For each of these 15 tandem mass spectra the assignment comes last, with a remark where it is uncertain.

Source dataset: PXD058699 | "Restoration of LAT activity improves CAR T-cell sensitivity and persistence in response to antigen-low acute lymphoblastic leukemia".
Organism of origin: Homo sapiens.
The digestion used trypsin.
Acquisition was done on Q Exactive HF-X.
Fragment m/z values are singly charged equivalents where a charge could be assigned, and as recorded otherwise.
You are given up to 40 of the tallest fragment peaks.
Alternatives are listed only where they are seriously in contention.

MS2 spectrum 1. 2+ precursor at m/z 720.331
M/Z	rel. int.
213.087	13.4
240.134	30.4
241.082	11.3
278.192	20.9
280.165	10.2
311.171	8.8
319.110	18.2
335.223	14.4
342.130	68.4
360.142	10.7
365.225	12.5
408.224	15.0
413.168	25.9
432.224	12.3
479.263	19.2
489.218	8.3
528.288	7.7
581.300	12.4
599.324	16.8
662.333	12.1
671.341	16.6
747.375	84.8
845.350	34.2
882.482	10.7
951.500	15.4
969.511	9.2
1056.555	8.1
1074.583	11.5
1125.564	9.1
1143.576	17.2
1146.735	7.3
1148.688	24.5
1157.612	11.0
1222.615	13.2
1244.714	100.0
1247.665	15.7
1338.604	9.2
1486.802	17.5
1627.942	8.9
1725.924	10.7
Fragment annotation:
ion	m/z
y2	278.192
y3	365.225
y4	528.288
y5	599.324
y12	1338.604
y8-98	882.482
y9-98	969.511
y11-98	1143.576
precursor-98(2+)	671.341
Call: TPSSSS[Phospho]TLAYSPR[Label:13C(6)] - about even, 55%; TPSSSST[Phospho]LAYSPR[Label:13C(6)] - less likely, 25%; TPSSS[Phospho]STLAYSPR[Label:13C(6)] - less likely, 15%
The site of the modification is ambiguous.

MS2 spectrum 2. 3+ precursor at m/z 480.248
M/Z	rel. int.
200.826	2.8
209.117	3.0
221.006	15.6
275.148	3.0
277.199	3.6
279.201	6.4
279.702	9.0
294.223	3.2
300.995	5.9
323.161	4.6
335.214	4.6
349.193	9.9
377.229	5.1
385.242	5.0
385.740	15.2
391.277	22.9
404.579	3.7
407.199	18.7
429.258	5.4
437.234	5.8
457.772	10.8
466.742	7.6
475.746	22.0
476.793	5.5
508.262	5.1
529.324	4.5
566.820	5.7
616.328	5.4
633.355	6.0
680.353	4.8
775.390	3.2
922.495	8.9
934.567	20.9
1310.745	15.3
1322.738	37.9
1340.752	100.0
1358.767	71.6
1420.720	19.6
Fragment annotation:
ion	m/z
y2	294.223
y3	391.277
y5(2+)	323.161
y10(3+)	437.234
b3	407.199
b5(2+)	349.193
y2-17	277.199
y8-98	934.567
y8-17(2+)	508.262
b2-17	275.148
b5-17	680.353
b8-98(2+)	475.746
Call: ER[Label:13C(6)]DQR[Label:13C(6)]PSS[Phospho]PIR[Label:13C(6)] - highly likely, 90%; ER[Label:13C(6)]DQR[Label:13C(6)]PS[Phospho]SPIR[Label:13C(6)] - less likely, 5%
The site of the modification is ambiguous.
PTMs: a heavy SILAC label on R2, a heavy SILAC label on R5, phosphorylation on S8 and a heavy SILAC label on R11
Monoisotopic mass: 1437.7224 Da
Explained intensity: 25%

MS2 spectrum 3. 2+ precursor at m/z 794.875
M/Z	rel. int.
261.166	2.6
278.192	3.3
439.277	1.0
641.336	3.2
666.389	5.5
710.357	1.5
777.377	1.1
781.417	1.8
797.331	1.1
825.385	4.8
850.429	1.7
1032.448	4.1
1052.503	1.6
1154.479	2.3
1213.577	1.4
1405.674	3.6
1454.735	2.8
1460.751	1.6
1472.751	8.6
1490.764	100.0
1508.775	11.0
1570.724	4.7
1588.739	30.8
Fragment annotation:
ion	m/z
y2	278.192
y6	666.389
y7	781.417
b3	439.277
b5	641.336
y2-17	261.166
y10-98	1052.503
b6-98	710.357
b7-98	825.385
b11-98	1213.577
precursor	1588.739
Call: LYR[Label:13C(6)]SDS[Phospho]DSSTLPR[Label:13C(6)] - highly likely, 90%
PTMs: a heavy SILAC label on R3, phosphorylation on S6 and a heavy SILAC label on R13
Monoisotopic mass: 1587.7333 Da
Explained intensity: 29%
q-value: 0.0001

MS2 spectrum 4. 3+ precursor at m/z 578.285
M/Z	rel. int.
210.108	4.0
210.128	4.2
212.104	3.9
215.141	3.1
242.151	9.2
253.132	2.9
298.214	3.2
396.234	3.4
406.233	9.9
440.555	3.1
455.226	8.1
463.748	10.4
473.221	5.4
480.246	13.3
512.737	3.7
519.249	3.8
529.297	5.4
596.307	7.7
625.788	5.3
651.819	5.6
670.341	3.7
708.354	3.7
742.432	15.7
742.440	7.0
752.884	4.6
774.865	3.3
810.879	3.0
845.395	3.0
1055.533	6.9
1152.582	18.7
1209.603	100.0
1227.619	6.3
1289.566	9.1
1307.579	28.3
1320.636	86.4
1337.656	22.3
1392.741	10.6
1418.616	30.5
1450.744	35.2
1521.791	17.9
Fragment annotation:
ion	m/z
y3	396.234
y6	742.432
y7(2+)	455.226
y8(2+)	512.737
y10(2+)	625.788
y11	1307.579
y13(2+)	774.865
b3	298.214
y7-98(2+)	406.233
y8-98(2+)	463.748
y9-98	1055.533
y10-98	1152.582
y11-98	1209.603
y11-18	1289.566
y12-98	1337.656
y12-17	1418.616
y13-98	1450.744
y14-98	1521.791
internal IQ	242.151
Call: LAIQGPEDS[Phospho]PSR[Label:13C(6)]QSR[Label:13C(6)] - almost certain, 98%
PTMs: phosphorylation on S9, a heavy SILAC label on R12 and a heavy SILAC label on R15
Monoisotopic mass: 1731.8344 Da
Explained intensity: 64%
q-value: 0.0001

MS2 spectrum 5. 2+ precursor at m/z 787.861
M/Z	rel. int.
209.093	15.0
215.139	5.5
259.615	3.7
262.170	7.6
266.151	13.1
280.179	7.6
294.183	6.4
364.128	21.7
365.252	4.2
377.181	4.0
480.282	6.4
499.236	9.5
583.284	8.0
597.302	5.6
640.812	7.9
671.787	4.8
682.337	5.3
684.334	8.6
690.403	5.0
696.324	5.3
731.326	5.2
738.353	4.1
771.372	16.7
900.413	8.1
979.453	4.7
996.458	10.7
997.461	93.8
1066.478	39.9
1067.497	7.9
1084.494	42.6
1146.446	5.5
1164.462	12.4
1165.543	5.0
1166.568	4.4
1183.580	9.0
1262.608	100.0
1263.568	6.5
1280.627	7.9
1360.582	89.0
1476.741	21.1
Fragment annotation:
ion	m/z
y2	280.179
y5	597.302
y6	684.334
y7	771.372
y8	900.413
y9	997.461
y9(2+)	499.236
y10	1164.462
y12	1360.582
y13(2+)	731.326
b2	215.139
y2-18	262.170
y7-18(2+)	377.181
y9-18	979.453
y10-98	1066.478
y10-18	1146.446
y11-98	1165.543
y11-98(2+)	583.284
y12-98	1262.608
y12-18(2+)	671.787
y13-98(2+)	682.337
b3-18	294.183
b5-98	480.282
internal PVS[Phospho]	364.128
Call: LTPVS[Phospho]PESSSTEEK[Label:2H(4)] - almost certain, 99%
PTMs: phosphorylation on S5 and a SILAC label on K14
Monoisotopic mass: 1573.7062 Da
Explained intensity: 74%

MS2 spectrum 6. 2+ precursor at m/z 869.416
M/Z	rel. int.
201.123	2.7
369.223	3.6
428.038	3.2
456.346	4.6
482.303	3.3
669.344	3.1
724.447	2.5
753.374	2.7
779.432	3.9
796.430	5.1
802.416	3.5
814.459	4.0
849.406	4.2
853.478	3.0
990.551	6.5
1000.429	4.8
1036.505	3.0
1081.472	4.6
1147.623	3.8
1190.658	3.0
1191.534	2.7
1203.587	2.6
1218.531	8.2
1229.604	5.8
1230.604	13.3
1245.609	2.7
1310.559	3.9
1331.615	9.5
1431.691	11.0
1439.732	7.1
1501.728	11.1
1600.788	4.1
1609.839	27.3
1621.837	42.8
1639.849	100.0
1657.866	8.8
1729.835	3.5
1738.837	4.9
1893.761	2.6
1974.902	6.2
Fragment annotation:
ion	m/z
y3	456.346
y10	1245.609
b2	201.123
y7-98	814.459
y10-98	1147.623
y12-98	1439.732
Call: SLYESFVSSS[Phospho]DR[Label:13C(6)]LR[Label:13C(6)] - less likely, 35%; SLYESFVSS[Phospho]SDR[Label:13C(6)]LR[Label:13C(6)] - less likely, 20%; SLYESFVS[Phospho]SSDR[Label:13C(6)]LR[Label:13C(6)] - less likely, 20%
The site of the modification is ambiguous.

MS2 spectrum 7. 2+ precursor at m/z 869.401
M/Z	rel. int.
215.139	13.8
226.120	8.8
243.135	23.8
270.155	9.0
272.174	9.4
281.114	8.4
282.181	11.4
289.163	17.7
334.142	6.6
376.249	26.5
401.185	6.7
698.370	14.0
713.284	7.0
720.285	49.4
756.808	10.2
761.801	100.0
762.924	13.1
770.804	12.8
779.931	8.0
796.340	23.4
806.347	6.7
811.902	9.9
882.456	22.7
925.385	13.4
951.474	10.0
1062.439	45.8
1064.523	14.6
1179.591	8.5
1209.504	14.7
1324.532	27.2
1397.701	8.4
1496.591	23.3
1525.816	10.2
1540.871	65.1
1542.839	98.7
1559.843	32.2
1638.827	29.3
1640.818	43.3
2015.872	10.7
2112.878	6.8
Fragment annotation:
ion	m/z
y6	698.370
y8	882.456
b2	243.135
y9-98	951.474
y11-98	1179.591
y13-98	1397.701
a2	215.139
Call: IEFADLS[Phospho]PSPSSFEK[Label:2H(4)] - highly likely, 90%
PTMs: phosphorylation on S7 and a SILAC label on K15
Monoisotopic mass: 1736.7848 Da
Explained intensity: 11%
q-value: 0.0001

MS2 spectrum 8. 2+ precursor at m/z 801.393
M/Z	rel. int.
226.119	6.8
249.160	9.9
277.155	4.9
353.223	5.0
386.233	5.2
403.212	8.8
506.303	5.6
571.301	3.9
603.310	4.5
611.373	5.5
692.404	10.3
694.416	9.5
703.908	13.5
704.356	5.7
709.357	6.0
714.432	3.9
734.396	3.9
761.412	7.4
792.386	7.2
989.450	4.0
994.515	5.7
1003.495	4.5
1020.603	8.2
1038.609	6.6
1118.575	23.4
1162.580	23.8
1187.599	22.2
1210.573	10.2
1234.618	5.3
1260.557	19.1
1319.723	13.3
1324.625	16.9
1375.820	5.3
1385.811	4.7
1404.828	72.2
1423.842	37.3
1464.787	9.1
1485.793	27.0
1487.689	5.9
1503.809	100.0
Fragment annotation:
ion	m/z
y3	353.223
y6	692.404
y9	1118.575
y11(2+)	709.357
y7-98	761.412
y8-18	1003.495
y9-98	1020.603
y10-98	1187.599
y11-98	1319.723
b4-98	386.233
precursor-18(2+)	792.386
Call: SPK[Label:2H(4)]S[Phospho]PR[Label:13C(6)]S[Phospho]PLEATR[Label:13C(6)] - highly likely, 90%; S[Phospho]PK[Label:2H(4)]SPR[Label:13C(6)]S[Phospho]PLEATR[Label:13C(6)] - less likely, 5%
The site of the modification is ambiguous.
PTMs: a SILAC label on K3, phosphorylation on S4, a heavy SILAC label on R6, phosphorylation on S7 and a heavy SILAC label on R13
Monoisotopic mass: 1600.7716 Da
Explained intensity: 20%

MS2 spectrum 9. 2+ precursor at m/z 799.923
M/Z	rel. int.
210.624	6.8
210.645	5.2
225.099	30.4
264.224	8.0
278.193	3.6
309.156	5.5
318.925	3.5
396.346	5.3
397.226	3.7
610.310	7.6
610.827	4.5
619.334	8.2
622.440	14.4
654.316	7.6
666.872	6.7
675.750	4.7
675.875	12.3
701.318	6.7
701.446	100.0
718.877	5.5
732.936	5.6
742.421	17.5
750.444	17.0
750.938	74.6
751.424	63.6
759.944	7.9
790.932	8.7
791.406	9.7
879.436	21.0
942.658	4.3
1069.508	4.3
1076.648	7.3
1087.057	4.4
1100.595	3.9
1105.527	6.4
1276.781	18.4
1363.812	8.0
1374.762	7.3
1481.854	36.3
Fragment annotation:
ion	m/z
y2	264.224
y3	396.346
y5	622.440
y12	1374.762
b2	225.099
b6	610.310
y9-17	1100.595
y10-98	1076.648
y12-98	1276.781
y13-98	1363.812
b9-98	879.436
b11-98	1105.527
b12-98(2+)	619.334
b13-98(2+)	675.875
precursor-98(2+)	750.938
precursor-18(2+)	790.932
precursor-17(2+)	791.406
Call: HSSLGQSLS[Phospho]PEK[Label:2H(4)]IK[Label:2H(4)] - more likely than not, 75%; HSSLGQS[Phospho]LSPEK[Label:2H(4)]IK[Label:2H(4)] - less likely, 15%
The site of the modification is ambiguous.

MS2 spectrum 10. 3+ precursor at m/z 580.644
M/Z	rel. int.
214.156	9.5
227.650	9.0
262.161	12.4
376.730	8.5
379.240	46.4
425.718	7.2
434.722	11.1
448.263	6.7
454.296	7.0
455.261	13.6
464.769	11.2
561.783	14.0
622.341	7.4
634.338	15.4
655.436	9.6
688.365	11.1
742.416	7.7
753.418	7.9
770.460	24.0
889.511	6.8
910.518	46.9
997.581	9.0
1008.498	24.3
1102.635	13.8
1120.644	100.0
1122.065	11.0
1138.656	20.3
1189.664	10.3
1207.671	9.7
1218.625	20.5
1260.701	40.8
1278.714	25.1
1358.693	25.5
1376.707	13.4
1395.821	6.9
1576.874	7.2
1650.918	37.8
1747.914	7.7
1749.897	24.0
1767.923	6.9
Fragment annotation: no assignments
Call: HQHKGGTLQRSTSFR - less likely, 25%; STETILHT[Phospho]PQK[Label:2H(4)]PTAK[Label:2H(4)] - less likely, 10%
The fragments do not clearly separate these candidates.

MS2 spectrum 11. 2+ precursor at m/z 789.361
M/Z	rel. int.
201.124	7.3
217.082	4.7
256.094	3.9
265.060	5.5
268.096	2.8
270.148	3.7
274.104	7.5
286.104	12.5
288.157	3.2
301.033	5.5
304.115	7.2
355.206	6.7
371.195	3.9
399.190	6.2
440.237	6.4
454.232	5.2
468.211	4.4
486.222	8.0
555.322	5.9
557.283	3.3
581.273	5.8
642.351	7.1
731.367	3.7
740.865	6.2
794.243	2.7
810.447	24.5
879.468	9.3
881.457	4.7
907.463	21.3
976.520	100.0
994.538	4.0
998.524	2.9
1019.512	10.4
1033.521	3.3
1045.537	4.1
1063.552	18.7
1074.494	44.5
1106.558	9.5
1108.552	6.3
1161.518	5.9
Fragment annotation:
ion	m/z
y3	355.206
y5	555.322
y6	642.351
y8	810.447
y10	1074.494
y11	1161.518
y11(2+)	581.273
b2	217.082
b3	304.115
y9-98	879.468
y9-98(2+)	440.237
y10-98	976.520
y11-98	1063.552
b3-18	286.104
b4-18	399.190
b5-18	486.222
internal SL	201.124
internal PS[Phospho]	265.060
internal SSL-18	270.148
internal SSL	288.157
Call: ESSLSPS[Phospho]PASSISSR[Label:13C(6)] - almost certain, 99%
PTMs: phosphorylation on S7 and a heavy SILAC label on R15
Monoisotopic mass: 1576.7077 Da
Explained intensity: 72%
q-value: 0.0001

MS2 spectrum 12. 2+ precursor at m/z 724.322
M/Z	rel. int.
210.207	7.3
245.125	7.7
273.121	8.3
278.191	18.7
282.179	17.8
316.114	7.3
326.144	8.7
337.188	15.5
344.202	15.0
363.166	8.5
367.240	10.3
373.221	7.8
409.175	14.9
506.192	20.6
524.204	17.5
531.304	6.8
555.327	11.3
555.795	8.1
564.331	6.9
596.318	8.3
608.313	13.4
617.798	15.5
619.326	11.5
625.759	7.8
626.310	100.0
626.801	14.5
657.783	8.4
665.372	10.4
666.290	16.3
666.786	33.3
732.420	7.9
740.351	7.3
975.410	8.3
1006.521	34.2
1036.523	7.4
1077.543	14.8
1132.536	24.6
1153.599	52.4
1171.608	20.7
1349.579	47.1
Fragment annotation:
ion	m/z
y6	564.331
y7	665.372
b4	273.121
y11-98	1006.521
y12-98	1077.543
b5-18	326.144
a4	245.125
Call: GSGAAGS[Phospho]SQTGDALGK[Label:2H(4)] - about even, 45%; GSGAAGSS[Phospho]QTGDALGK[Label:2H(4)] - about even, 40%
The site of the modification is ambiguous.

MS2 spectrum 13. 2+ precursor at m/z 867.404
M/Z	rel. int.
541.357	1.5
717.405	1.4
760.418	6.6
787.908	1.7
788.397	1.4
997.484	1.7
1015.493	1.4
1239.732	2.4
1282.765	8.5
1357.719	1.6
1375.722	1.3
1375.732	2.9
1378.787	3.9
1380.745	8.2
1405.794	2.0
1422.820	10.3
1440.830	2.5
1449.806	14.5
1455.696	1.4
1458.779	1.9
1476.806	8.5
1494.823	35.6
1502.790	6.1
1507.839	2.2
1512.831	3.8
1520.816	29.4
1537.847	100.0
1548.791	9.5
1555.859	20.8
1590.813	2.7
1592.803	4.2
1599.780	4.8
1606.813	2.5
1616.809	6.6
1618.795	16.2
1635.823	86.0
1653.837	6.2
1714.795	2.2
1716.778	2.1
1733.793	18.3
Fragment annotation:
ion	m/z
y4	541.357
y10	1380.745
y12	1618.795
y10-98	1282.765
y12-98	1520.816
b12-98	1455.696
precursor	1733.793
Call: DAS[Phospho]PINR[Label:13C(6)]WS[Phospho]PTR[Label:13C(6)]R[Label:13C(6)] - more likely than not, 65%; DAS[Phospho]PINR[Label:13C(6)]WSPT[Phospho]R[Label:13C(6)]R[Label:13C(6)] - less likely, 10%
The site of the modification is ambiguous.

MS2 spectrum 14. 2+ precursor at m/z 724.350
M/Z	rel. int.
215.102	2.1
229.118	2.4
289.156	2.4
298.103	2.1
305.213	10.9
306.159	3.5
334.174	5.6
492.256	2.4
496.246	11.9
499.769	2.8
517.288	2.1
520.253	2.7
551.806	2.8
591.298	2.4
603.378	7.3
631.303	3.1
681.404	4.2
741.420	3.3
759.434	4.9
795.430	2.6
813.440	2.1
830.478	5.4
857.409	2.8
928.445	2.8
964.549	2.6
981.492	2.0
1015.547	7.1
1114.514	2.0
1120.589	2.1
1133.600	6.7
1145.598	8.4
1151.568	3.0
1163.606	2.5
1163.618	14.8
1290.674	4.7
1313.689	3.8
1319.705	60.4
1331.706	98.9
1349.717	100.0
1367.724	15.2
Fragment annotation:
ion	m/z
y4	603.378
y6	857.409
y7	928.445
y8	1114.514
y9(2+)	631.303
b3	334.174
b4	520.253
b5	591.298
y6-98	759.434
y7-98	830.478
y9-98	1163.618
Call: SVFWASS[Phospho]PYR[Label:13C(6)]R[Label:13C(6)] - more likely than not, 70%; SVFWAS[Phospho]SPYR[Label:13C(6)]R[Label:13C(6)] - less likely, 15%
The site of the modification is ambiguous.

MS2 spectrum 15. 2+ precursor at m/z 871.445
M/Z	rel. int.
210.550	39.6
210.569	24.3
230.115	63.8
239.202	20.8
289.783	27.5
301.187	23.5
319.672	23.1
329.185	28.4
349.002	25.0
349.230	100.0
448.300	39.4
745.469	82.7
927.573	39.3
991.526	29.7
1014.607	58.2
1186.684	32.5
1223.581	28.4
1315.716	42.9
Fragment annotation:
ion	m/z
y3	349.230
y4	448.300
y7	745.469
b3	230.115
b4	329.185
y9-98	927.573
y10-98	1014.607
y12-98	1186.684
a4	301.187
Call: SAAVETASLS[Phospho]PSLVPAR[Label:13C(6)] - highly likely, 95%
PTMs: phosphorylation on S10 and a heavy SILAC label on R17
Monoisotopic mass: 1740.8755 Da
Explained intensity: 64%